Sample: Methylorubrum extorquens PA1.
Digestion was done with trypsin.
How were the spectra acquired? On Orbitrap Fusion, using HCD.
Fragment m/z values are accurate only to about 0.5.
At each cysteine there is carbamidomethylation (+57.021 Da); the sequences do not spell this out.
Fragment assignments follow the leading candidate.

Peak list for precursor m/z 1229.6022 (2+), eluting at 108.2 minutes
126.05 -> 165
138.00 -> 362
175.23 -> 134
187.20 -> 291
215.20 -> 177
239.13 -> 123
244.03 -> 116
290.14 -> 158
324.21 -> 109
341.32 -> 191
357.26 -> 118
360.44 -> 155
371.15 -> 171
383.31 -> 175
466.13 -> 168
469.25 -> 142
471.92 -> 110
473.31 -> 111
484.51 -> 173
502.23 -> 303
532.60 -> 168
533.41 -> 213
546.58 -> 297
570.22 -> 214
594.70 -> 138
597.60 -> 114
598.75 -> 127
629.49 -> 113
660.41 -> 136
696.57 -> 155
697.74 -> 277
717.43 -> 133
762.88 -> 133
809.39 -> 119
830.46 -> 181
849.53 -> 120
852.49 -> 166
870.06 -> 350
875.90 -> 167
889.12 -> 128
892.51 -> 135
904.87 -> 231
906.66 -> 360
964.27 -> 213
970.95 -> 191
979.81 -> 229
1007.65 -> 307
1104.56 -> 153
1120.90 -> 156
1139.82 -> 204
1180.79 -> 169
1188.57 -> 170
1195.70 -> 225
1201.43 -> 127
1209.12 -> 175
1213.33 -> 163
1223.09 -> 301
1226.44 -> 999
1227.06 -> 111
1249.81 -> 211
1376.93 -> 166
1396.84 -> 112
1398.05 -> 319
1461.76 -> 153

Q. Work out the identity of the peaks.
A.
175.23 y1
290.14 y2
532.60 y4
849.53 y7
906.66 y8
1007.65 y9
1120.90 y10
1249.81 y11
1396.84 y12
215.20 b2
502.23 b5
383.31 b4-H2O
484.51 b5-H2O
597.60 b6-H2O
187.20 a2

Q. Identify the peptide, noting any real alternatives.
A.
1) TLDATLNSFVFELTGSTEEIDR: 99%

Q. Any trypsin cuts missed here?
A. Zero.

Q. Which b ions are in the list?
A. b2 and b5.